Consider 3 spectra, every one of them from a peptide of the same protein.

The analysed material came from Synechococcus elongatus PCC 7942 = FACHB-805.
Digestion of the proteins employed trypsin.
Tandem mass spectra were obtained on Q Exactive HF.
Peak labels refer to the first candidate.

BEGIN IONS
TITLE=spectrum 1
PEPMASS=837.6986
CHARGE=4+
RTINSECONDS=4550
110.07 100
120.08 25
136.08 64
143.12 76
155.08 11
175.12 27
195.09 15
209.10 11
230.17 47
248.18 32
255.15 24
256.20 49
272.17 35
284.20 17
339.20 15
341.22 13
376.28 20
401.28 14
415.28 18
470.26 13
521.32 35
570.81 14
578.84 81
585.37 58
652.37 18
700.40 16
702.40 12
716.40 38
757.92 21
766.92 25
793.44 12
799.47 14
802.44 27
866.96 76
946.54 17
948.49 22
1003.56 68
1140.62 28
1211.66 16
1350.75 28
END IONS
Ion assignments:
mz,ion
175.12,y1
272.17,y2
585.37,y5
700.40,y6
799.47,y7
946.54,y8
1003.56,y9
1140.62,y10
570.81,y10++
1211.66,y11
415.28,b3++
521.32,b5++
578.84,b6++
652.37,b7++
716.40,b8++
766.92,b9++
802.44,b10++
866.96,b11++
948.49,b12++
255.15,y2-NH3
757.92,b9-H2O++
793.44,b10-H2O++
195.09,int. HG
209.10,int. AH
110.07,imm(H)
120.08,imm(F)
136.08,imm(Y)
230.17,whole tag
Peptide candidates:
#1 (tmt)-EK(tmt)LPDDFQTAEYLQAHGFVDTIVPR 0.99

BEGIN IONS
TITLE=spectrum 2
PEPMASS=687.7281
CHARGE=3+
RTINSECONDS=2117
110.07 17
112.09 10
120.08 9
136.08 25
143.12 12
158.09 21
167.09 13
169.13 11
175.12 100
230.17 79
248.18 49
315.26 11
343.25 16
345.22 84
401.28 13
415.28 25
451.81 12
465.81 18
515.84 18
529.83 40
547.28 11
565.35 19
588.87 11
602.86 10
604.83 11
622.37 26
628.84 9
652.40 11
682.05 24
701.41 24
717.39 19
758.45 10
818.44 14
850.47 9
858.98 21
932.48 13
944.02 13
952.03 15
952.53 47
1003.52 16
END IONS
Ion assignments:
mz,ion
175.12,y1
345.22,y3
547.28,y5
717.39,y7
818.44,y8
932.48,y9
1003.52,y10
343.25,b1
415.28,b3++
465.81,b4++
529.83,b5++
565.35,b6++
622.37,b7++
701.41,b9++
858.98,b12++
158.09,y1-NH3
850.47,b12-NH3++
315.26,a1
682.05,precursor-NH3+++
112.09,imm(R-NH3)
230.17,whole tag
Peptide candidates:
#1 (tmt)-LK(tmt)ETQANTGLSDAVR 0.99

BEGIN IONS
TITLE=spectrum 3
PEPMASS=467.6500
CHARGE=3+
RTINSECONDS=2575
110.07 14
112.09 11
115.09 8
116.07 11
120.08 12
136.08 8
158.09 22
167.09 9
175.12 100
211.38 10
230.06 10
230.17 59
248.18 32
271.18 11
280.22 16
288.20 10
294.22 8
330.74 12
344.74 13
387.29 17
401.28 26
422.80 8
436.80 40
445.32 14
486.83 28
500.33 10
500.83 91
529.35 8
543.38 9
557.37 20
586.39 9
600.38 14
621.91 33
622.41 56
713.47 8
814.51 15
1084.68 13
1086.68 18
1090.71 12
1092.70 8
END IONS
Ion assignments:
mz,ion
175.12,y1
288.20,y2
401.28,y3
529.35,y4
600.38,y5
713.47,y6
814.51,y7
294.22,b1++
344.74,b2++
436.80,b4++
500.83,b5++
557.37,b6++
158.09,y1-NH3
271.18,y2-NH3
112.09,imm(R-NH3)
230.17,whole tag
Peptide candidates:
#1 (tmt)-K(tmt)TLAQLIR 0.99

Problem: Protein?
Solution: Acetyl-coenzyme A carboxylase carboxyl transferase subunit beta (accD, Q54776).

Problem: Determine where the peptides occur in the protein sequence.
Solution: LKETQANTGLSDAVR (101-115), EKLPDDFQTAEYLQAHGFVDTIVPR (245-269), KTLAQLIR (274-281).

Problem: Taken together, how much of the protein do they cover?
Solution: A total of 48 of 305 residues (16%).